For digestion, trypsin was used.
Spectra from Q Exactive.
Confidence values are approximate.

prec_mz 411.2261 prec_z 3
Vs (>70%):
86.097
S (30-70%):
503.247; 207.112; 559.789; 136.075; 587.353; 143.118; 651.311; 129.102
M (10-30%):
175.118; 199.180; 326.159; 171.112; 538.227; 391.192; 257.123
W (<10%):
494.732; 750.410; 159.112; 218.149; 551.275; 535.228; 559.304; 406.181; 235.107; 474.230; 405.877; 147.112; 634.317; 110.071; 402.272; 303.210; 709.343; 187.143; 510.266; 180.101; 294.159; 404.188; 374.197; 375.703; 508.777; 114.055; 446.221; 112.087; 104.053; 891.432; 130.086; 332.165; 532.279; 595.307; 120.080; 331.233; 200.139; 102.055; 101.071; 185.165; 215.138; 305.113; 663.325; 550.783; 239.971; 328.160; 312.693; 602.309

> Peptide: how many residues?
Its length is 10 residues.

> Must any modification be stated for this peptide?
None to report.

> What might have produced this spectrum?
1. LIGREMKNDR (firm, 98%)

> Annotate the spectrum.
86.097: L/I immonium, 503.247: y8(2+), 559.789: y9(2+), 175.118: y1, 199.180: a2, 494.732: y8-NH3(2+), 551.275: y9-NH3(2+), 404.188: y3, 112.087: R-NH3 immonium, 104.053: M immonium, 332.165: y5(2+), 532.279: y4, 102.055: E immonium, 663.325: y5, 550.783: y9-H2O(2+)

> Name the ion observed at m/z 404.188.
Ion y3 is the peak at m/z 404.188: the last 3 residues (NDR), charge 1+.

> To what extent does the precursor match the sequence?
The calculated m/z equals 411.2240; accordingly, the error equals +5.0 ppm.

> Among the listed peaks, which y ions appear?
y1, y3, y4, y5, y8 and y9.